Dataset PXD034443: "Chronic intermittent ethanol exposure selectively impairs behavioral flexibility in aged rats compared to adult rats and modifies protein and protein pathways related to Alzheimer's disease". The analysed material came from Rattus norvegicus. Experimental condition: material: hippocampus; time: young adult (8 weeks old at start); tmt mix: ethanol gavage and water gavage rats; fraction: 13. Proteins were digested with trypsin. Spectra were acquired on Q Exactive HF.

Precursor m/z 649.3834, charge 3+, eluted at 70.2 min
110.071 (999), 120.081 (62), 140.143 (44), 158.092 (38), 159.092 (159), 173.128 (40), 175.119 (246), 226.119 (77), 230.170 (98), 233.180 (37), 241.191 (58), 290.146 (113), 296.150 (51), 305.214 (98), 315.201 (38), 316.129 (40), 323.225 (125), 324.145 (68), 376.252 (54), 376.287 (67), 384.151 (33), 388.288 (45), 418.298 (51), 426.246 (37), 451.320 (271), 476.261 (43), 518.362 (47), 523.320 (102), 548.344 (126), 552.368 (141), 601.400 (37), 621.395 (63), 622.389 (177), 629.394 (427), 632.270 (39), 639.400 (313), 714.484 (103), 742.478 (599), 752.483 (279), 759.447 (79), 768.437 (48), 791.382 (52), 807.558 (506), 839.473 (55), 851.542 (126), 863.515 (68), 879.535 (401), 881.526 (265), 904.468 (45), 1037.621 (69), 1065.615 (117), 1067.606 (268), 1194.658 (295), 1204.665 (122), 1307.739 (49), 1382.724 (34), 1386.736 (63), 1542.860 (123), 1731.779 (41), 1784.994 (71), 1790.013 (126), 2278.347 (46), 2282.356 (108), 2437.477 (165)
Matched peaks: 110.071 = imm. H; 159.092 = imm. W; 226.119 = internal PQ; 296.150 = internal HW-CO; 305.214 = intact tag; 316.129 = internal WE; 324.145 = internal HW; 376.287 = a1; 451.320 = y1; 476.261 = internal PQIH; 552.368 = y2; 601.400 = a3; 629.394 = b3; 639.400 = y3; 714.484 = a4; 742.478 = b4; 752.483 = y4; 791.382 = internal PQIHWE; 851.542 = a5; 863.515 = y5-H2O; 879.535 = b5; 881.526 = y5; 1037.621 = a6; 1065.615 = b6; 1067.606 = y6; 1194.658 = b7; 1204.665 = y7; 1307.739 = b8; 1542.860 = y10
Interpretation: [TMTpro]-VPQIHWELSTK[TMTpro], probability 99%
Mods: a TMTpro tag on the N-terminus and a TMTpro tag on K11
Elemental formula: C78[13C]14H146N18[15N]4O23
Monoisotopic mass: 1945.1282 Da
Precursor mass error: +0.1 ppm
Intensity explained: 65%
Cleavages seen: 9 of 10
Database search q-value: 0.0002
Organism: Rattus norvegicus